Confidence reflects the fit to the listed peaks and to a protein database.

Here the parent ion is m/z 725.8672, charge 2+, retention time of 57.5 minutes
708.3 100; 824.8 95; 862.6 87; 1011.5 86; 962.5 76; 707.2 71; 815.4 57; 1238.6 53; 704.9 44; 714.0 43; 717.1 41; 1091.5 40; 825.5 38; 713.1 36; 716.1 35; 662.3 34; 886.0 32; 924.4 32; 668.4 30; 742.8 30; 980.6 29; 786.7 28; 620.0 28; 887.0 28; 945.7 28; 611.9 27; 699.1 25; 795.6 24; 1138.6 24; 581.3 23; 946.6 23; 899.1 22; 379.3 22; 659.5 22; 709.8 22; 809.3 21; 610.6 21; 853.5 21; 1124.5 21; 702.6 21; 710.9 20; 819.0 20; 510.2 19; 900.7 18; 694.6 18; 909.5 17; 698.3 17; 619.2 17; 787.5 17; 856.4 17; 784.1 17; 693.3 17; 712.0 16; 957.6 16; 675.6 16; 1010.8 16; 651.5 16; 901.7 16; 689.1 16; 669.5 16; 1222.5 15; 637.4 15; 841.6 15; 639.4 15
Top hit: IVNLSDDIAMTMK, probability 99%
Molecular formula: C61H107N15O21S2
Precursor error: -0.6 ppm
Explained intensity: 20%
Cleavages seen: 8 of 12
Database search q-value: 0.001
Residues whose order the peaks leave open: I1-V2, A9-M10, T11-K13
Matched peaks:
- y3, 379.3
- y5, 581.3
- y6, 694.6
- y7, 809.3
- y8, 924.4
- y9, 1011.5
- y10, 1124.5
- y11, 1238.6
- y11^2, 620.0
- b8-17, 853.5
- y4 or b5-17, 510.2
- parent-18^2, 717.1

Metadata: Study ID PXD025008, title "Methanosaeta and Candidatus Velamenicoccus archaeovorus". Experimental condition: run type: fraction series; organism: Methanosaeta and Candidatus Velamenicoccus archaeovorus (enrichment culture); material: cells; medium: methanogenic medium with limonene as carbon source; extract: 10 000 S pellet (10kS cells); fraction: gel slice 02. Protease for the digest: trypsin. Instrument: LTQ Orbitrap Velos, CID. The fragment scans are low resolution (about ±0.5 m/z).